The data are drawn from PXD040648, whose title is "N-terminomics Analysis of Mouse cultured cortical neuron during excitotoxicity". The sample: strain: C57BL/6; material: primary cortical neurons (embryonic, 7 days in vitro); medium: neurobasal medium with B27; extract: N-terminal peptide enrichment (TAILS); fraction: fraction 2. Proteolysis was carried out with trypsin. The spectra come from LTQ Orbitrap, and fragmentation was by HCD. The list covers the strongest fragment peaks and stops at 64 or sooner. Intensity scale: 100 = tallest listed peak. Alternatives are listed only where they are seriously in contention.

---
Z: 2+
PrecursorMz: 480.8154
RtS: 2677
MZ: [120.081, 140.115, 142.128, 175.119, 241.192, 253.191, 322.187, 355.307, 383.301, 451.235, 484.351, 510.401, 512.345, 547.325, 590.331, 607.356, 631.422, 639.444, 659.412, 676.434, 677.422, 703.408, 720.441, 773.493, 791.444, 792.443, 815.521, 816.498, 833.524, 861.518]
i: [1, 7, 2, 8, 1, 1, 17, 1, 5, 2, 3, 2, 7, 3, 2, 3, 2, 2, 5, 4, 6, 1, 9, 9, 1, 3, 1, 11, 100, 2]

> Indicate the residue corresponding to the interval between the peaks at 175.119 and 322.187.
A difference of 147.068 is observed; it matches phenylalanine (F), residue mass 147.068.

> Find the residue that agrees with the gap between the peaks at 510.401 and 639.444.
The difference is 129.043, which corresponds to glutamate (E), residue mass 129.043.

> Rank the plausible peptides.
1. (me2)-VLIK(me2)EFR: 0.90

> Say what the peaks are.
y1+ (175.119), y2+ (322.187), y3+ (451.235), y4+ (607.356), y5+ (720.441), y6+ (833.524), b2+ (241.192), b4+ (510.401), b5+ (639.444), y4-NH3+ (590.331), y5-NH3+ (703.408), y6-H2O+ (815.521), y6-NH3+ (816.498), internal-LIK(me2) (383.301), internal-LIK(me2)E (512.345), F immonium (120.081)